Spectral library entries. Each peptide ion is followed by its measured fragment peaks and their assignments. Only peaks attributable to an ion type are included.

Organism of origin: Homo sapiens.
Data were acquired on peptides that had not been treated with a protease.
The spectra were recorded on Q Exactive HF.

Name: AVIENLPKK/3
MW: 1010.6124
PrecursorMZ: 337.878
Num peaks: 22
72.081 531 imm V
74.060 32 y1(2+)
84.045 31 imm E-H2O
84.081 135 imm K-NH3
86.097 999 imm L/I
87.056 23 imm N
102.055 30 imm E
129.102 195 y1-H2O
130.086 37 y1-NH3
143.117 480 a2
147.112 67 y1
171.113 62 b2
215.138 105 internal IE-CO
226.154 205 internal PK
243.134 53 internal IE
275.207 33 y2
357.175 41 internal IEN
372.259 206 y3
485.340 27 y4
599.387 65 y5
710.408 27 y6-H2O
728.422 100 y6
Probability correct: 0.99